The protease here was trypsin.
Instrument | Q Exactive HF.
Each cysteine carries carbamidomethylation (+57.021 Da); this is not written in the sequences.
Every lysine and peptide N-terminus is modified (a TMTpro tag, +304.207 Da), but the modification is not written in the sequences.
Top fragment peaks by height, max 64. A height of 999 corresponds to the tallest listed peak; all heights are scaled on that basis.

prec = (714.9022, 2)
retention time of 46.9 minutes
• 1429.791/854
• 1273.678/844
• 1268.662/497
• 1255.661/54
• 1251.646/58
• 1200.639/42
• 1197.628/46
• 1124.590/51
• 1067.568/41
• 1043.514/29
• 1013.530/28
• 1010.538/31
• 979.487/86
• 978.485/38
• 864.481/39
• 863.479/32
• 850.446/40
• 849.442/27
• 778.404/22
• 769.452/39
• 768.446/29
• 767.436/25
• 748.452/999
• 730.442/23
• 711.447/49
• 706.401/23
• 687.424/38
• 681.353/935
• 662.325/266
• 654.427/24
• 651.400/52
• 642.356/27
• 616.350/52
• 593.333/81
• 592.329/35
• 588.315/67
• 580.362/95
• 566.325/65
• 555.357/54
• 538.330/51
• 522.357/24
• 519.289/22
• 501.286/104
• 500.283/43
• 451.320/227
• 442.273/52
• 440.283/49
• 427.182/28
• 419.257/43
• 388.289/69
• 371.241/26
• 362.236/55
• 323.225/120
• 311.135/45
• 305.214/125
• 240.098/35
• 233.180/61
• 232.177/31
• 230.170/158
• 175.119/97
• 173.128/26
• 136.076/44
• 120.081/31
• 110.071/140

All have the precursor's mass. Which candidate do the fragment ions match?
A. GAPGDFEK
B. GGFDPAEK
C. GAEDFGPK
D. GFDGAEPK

B

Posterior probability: 0.99
Fragment ions:
| m/z | ion |
|---|---|
| 120.08 | imm. F |
| 305.21 | cleaved tag |
| 362.24 | b1 |
| 419.26 | b2 |
| 451.32 | y1 |
| 538.33 | a3 |
| 566.33 | b3 |
| 580.36 | y2 |
| 651.40 | y3 |
| 681.35 | b4 |
| 730.44 | y4-H2O |
| 748.45 | y4 |
| 778.40 | b5 |
| 849.44 | b6 |
| 863.48 | y5 |
| 978.49 | b7 |
| 1010.54 | y6 |
| 1067.57 | y7 |